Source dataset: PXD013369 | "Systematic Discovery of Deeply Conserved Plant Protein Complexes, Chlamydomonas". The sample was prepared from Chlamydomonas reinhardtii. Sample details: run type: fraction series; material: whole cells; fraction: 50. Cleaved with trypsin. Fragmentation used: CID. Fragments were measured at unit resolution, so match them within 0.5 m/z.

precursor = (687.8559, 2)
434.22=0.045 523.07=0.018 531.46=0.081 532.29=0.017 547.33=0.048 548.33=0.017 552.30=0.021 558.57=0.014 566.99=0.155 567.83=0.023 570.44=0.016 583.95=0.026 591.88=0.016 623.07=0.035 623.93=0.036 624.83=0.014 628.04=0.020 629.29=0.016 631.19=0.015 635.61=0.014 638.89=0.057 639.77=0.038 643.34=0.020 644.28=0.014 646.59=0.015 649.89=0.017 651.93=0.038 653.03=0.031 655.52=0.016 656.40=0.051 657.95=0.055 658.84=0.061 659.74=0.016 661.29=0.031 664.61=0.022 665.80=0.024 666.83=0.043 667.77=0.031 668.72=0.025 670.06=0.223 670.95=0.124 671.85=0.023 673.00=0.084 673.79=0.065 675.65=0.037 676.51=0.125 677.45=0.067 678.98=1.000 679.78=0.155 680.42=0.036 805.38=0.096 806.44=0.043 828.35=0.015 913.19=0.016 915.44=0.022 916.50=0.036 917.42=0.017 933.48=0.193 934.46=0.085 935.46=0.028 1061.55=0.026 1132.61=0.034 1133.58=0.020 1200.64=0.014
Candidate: EIAKQEEIMQR, 99%
Chemical formula: C57H99N17O20S; Share of listed intensity explained: 56%; Backbone bonds with an ion: 8 of 10; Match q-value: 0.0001; Protein: ABC transporter domain-containing protein (CHLRE_08g372250v5, A0A2K3DH98); Location: 385-395; Taxon: Chlamydomonas reinhardtii; Residues whose order the peaks leave open: E1-I2, M9-Q10
Identified fragments: y3 (434.22) | y4 (547.33) | y5 (676.51) | y6 (805.38) | y7 (933.48) | y8 (1061.55) | y8++ (531.46) | y9 (1132.61) | y9++ (566.99) | b10 (1200.64) | y7-H2O (915.44) | y7-NH3 (916.50) | b5-H2O (552.30) | p-H2O++ (678.98) | y4 isotope (548.33) | y5 isotope (677.45) | y6 isotope (806.44) | y7-NH3 isotope (917.42) | y7 isotope (934.46) | y9 isotope (1133.58)